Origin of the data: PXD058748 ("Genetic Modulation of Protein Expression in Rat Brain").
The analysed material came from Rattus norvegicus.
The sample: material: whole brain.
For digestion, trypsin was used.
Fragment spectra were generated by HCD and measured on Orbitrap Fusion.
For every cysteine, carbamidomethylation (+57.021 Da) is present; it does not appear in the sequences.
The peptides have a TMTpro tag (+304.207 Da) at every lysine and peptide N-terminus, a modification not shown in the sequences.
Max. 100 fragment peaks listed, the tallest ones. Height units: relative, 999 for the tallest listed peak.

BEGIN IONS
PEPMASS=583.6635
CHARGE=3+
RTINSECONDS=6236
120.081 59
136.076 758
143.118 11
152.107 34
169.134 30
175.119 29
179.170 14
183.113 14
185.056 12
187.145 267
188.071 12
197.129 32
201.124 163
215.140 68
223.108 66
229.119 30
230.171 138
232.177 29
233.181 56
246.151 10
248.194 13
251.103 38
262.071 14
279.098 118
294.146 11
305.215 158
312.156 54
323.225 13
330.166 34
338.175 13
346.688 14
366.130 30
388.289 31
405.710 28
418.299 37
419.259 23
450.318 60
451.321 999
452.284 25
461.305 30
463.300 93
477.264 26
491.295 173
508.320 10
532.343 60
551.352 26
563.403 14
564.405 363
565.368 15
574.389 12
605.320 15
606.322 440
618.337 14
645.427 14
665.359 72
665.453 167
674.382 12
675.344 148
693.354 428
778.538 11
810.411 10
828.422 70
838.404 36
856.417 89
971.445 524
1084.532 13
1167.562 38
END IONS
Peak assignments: 451.321 (y1) | 136.076 (immonium Y) | 971.445 (b5) | 606.322 (b2) | 693.354 (b3) | 564.405 (y2) | 187.145 (internal LT-CO) | 491.295 (b1) | 665.453 (y3) | 201.124 (internal DL-CO) | 305.215 (intact tag) | 675.344 (b3-H2O) | 279.098 (internal YD) | 463.300 (a1) | 856.417 (b4) | 665.359 (a3) | 828.422 (a4) | 215.140 (internal LT) | 223.108 (internal SY-CO) | 312.156 (internal DLT-H2O) | 1167.562 (b7-H2O) | 251.103 (internal SY) | 838.404 (b4-H2O) | 330.166 (internal DLT) | 197.129 (internal LT-H2O) | 229.119 (internal DL) | 366.130 (internal DSY) | 1084.532 (b6) | 778.538 (y4)
Peptide candidates:
  WDSYDLTIK [firm]
Modified residues: only the fixed ones; Molecular formula: C69[13C]14H127N13[15N]4O23; Calculated mass: 1747.9642 Da; Share of listed intensity explained: 85%; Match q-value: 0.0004